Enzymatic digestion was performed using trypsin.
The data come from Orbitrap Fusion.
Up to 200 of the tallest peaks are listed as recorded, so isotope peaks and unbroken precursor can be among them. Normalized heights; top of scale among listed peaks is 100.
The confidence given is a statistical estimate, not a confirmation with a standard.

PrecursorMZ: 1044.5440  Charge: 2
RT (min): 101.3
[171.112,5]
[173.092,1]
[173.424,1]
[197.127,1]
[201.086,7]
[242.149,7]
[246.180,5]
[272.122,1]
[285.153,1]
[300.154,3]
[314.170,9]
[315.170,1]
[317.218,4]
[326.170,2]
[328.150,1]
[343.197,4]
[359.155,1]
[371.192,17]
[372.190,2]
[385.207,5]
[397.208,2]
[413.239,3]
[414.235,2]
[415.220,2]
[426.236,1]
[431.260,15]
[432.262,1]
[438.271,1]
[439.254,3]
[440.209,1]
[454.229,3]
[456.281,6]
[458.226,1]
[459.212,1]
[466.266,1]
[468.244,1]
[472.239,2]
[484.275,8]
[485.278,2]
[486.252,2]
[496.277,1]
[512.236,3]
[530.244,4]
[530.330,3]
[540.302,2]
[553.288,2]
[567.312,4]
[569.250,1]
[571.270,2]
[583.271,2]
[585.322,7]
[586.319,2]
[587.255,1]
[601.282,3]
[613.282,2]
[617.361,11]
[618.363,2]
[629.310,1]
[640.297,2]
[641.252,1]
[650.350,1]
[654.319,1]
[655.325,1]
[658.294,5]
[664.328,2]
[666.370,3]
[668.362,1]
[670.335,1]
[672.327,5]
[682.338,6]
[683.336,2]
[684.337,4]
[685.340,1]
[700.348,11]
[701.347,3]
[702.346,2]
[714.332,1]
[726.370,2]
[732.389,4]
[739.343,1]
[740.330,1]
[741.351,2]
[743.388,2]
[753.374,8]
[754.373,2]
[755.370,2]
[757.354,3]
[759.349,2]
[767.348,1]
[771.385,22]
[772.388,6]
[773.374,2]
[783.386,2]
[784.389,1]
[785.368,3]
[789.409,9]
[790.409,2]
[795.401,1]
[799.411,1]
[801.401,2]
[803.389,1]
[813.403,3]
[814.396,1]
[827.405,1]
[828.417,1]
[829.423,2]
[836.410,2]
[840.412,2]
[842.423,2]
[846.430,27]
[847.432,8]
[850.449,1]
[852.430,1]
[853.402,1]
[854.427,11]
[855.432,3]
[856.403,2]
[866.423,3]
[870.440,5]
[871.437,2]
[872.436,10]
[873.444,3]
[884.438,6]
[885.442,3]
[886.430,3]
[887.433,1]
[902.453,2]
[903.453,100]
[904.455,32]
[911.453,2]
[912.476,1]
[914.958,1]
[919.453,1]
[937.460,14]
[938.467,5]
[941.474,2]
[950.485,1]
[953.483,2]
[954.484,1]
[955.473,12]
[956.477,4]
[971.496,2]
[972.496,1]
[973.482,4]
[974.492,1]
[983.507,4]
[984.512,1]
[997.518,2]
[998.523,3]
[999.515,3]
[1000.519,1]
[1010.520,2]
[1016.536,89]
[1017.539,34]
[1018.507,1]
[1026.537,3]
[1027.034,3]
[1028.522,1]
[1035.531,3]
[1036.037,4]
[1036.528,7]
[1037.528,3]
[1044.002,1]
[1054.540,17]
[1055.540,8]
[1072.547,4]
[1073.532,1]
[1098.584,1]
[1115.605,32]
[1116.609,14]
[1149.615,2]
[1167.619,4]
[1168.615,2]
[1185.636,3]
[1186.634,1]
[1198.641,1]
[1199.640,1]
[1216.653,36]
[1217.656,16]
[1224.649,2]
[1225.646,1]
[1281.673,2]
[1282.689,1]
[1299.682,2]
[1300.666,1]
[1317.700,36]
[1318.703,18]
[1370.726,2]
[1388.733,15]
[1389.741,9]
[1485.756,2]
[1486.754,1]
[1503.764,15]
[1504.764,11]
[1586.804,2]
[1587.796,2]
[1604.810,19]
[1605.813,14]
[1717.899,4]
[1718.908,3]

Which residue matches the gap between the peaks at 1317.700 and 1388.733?
Peak-to-peak difference 71.033; matches alanine (A), residue mass 71.037.

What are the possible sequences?
AVAELTDATTVIGGGDSVNAVK - 0.99

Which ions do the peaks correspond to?
246.180: y2
317.218: y3
431.260: y4
530.330: y5
617.361: y6
732.389: y7
789.409: y8
846.430: y9
903.453: y10
1016.536: y11
1115.605: y12
1216.653: y13
1317.700: y14
1388.733: y15
1503.764: y16
1604.810: y17
1717.899: y18
171.112: b2
242.149: b3
371.192: b4
484.275: b5
585.322: b6
700.348: b7
771.385: b8
872.436: b9
973.482: b10
1072.547: b11
1185.636: b12
1299.682: b14
414.235: y4-17
828.417: y9-18
886.430: y10-17
998.523: y11-18
999.515: y11-17
1098.584: y12-17
1198.641: y13-18
1300.666: y14-17
650.350: y14-18^2+
1370.726: y15-18
1485.756: y16-18
743.388: y16-18^2+
1586.804: y17-18
850.449: y18-18^2+
914.958: y19-18^2+
950.485: y20-18^2+
466.266: b5-18
567.312: b6-18
682.338: b7-18
753.374: b8-18
854.427: b9-18
955.473: b10-18
1054.540: b11-18
1167.619: b12-18
1224.649: b13-18
1281.673: b14-18
343.197: a4
456.281: a5
1035.531: prec-18^2+
173.092: int(AT)
201.086: int(AE)
285.153: int(VNA)
300.154: int(VAE)
314.170: int(AEL)
359.155: int(GDSV)
372.190: int(SVNA)
413.239: int(VAEL)
415.220: int(AELT)
315.170: int(AEL) M+1
432.262: y4 M+1
485.278: b5 M+1
618.363: y6 M+1
683.336: b7-18 M+1
701.347: b7 M+1
702.346: b7 M+2
754.373: b8-18 M+1
772.388: b8 M+1
790.409: y8 M+1
847.432: y9 M+1
855.432: b9-18 M+1
873.444: b9 M+1
887.433: y10-17 M+1
904.455: y10 M+1
956.477: b10-18 M+1
974.492: b10 M+1
1000.519: y11-17 M+1
1017.539: y11 M+1
1036.037: prec-18^2+ M+1
1055.540: b11-18 M+1
1116.609: y12 M+1
1168.615: b12-18 M+1
1186.634: b12 M+1
1199.640: y13-18 M+1
1217.656: y13 M+1
1225.646: b13-18 M+1
1318.703: y14 M+1
1389.741: y15 M+1
1486.754: y16-18 M+1
1504.764: y16 M+1
1587.796: y17-18 M+1
1605.813: y17 M+1
1718.908: y18 M+1

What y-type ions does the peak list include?
y2, y3, y4, y5, y6, y7, y8, y9, y10, y11, y12, y13, y14, y15, y16, y17 and y18.

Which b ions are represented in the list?
b2, b3, b4, b5, b6, b7, b8, b9, b10, b11, b12 and b14.